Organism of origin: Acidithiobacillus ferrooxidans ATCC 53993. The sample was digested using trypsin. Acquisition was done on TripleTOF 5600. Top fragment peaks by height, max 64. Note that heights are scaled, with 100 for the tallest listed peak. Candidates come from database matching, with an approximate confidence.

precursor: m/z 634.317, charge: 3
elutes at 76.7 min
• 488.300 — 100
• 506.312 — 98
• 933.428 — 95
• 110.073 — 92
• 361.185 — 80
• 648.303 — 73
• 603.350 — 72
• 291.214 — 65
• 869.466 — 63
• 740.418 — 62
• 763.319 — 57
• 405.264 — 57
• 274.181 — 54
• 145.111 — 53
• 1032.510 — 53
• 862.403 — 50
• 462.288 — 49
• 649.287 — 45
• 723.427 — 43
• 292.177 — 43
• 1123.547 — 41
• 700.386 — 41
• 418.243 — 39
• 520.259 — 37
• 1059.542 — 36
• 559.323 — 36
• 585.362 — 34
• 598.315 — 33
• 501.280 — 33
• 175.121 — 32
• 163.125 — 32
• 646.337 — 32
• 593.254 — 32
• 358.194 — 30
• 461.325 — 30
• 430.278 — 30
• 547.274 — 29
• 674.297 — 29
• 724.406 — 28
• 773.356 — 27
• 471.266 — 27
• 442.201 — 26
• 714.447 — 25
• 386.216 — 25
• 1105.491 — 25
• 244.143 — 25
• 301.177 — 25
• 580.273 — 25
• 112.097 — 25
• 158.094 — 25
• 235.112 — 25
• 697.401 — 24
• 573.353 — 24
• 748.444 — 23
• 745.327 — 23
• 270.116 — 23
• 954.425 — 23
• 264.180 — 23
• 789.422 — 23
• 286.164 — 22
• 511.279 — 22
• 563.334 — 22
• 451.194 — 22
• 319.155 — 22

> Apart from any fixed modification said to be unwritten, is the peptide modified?
Affirmative: an iTRAQ 4-plex tag on the N-terminus.

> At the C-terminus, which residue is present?
R, arginine.

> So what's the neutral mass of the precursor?
In daltons, 1899.929, from (m/z − 1.00728) × 3.

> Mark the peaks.
175.121 -> y1 | 361.185 -> y3 | 648.303 -> y6 | 763.319 -> y7 | 862.403 -> y8 | 933.428 -> y9 | 1032.510 -> y10 | 292.177 -> b1 | 405.264 -> b2 | 506.312 -> b3 | 740.418 -> b5 | 869.466 -> b6 | 158.094 -> y1-NH3 | 488.300 -> b3-H2O | 585.362 -> b4-H2O | 511.279 -> b8-H2O(2+) | 264.180 -> a1 | 110.073 -> Imm-H | 145.111 -> tag ion

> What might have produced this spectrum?
1. [iTRAQ4plex]-FITPHEVAVDTADGER	0.99

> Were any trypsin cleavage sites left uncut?
It has none.